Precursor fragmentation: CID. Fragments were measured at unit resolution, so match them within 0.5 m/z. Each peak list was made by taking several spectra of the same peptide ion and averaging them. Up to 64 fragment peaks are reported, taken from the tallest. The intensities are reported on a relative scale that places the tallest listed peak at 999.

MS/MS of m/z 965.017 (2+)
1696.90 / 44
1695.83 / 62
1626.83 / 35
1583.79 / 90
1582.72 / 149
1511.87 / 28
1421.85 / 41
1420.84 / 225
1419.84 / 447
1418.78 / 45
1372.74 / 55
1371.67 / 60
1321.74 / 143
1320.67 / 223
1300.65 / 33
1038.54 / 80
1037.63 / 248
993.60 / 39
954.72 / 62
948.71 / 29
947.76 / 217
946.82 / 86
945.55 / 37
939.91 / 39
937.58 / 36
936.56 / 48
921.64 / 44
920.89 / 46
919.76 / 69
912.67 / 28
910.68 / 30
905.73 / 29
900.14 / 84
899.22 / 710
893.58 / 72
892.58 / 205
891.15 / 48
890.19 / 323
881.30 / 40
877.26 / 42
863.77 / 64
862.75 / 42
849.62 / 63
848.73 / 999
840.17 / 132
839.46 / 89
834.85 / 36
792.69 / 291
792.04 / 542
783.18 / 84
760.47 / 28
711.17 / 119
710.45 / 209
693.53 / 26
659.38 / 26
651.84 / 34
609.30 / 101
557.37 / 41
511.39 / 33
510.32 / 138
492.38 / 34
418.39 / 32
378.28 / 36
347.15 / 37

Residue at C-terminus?
Asparagine (N)

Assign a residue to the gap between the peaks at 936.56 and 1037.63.
Taking the difference yields 101.07, in agreement with threonine (T), residue mass 101.05.

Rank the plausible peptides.
(+304.21)-LFQENTPSVVYITN
Posterior probability: 99%

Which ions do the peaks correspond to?
347.15	y3
418.39	b1
492.38	y4-H2O
510.32	y4
511.39	y4+i
609.30	y5
693.53	b3
892.58	y8
893.58	y8+i
936.56	b5
937.58	b5+i
993.60	y9
1037.63	b6
1038.54	b6+i
1320.67	b9
1321.74	b9+i
1419.84	b10
1420.84	b10+i
1511.87	y13

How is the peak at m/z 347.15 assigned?
The ion at m/z 347.15 is y3, corresponding to the last 3 residues (ITN), charge 1+.

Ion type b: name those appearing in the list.
b1, b3, b5, b6, b9 and b10.

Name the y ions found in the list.
y3, y4, y5, y8, y9 and y13.